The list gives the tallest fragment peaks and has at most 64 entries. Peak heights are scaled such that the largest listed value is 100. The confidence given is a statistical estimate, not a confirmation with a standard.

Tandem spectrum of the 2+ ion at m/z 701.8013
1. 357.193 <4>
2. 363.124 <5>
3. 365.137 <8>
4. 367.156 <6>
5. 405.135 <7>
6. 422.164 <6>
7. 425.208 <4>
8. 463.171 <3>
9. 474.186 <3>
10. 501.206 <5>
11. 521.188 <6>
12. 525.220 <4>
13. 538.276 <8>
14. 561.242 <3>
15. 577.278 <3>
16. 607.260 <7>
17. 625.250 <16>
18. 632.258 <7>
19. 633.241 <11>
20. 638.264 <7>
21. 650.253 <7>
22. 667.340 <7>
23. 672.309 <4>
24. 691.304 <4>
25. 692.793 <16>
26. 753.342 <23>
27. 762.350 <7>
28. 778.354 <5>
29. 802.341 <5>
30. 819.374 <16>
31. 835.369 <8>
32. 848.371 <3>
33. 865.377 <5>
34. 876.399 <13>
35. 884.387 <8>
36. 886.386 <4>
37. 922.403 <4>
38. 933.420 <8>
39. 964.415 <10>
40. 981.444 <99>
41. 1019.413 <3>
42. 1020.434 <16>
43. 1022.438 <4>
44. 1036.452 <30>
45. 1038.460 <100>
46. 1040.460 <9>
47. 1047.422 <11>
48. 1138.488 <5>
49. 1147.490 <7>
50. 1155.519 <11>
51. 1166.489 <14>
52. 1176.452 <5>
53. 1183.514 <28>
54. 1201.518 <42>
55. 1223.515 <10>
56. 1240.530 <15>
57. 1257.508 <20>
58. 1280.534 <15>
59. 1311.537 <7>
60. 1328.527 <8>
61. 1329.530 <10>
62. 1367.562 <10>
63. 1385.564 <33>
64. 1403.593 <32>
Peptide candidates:
1. SNYGPMKSGNFGGS, 99%
Modifications: none
Explained intensity: 65%
Cleavages seen: 11 of 13
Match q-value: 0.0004
Source protein: Heterogeneous nuclear ribonucleoproteins A2/B1 (HNRNPA2B1, P22626)
Peaks accounted for:
* 357.193 = int(PMK)
* 365.137 = b3
* 367.156 = y4
* 405.135 = b4-NH3
* 422.164 = b4
* 501.206 = b5-H2O
* 521.188 = y6-NH3
* 625.250 = y7
* 632.258 = b6-H2O
* 633.241 = b6-NH3
* 650.253 = b6
* 692.793 = p-H2O^2+
* 753.342 = y8
* 778.354 = b7
* 848.371 = b8-NH3
* 865.377 = b8
* 884.387 = y9
* 922.403 = b9
* 964.415 = y10-NH3
* 981.444 = y10
* 1019.413 = b10-NH3
* 1020.434 = y11-H2O
* 1036.452 = b10
* 1038.460 = y11
* 1155.519 = a11
* 1166.489 = b11-NH3
* 1183.514 = b11
* 1201.518 = y12
* 1223.515 = b12-NH3
* 1240.530 = b12
* 1280.534 = b13-NH3

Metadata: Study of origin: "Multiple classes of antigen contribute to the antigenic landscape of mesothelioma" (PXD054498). Organism of origin: Homo sapiens. Sample conditions: material: pleural effusion cells; clinical group: epithelioid malignant pleural mesothelioma; extract: HLA class I peptides (W6/32 immunoprecipitation). No protease was added before measurement. Analysis was carried out on Bruker Daltonics timsTOF series.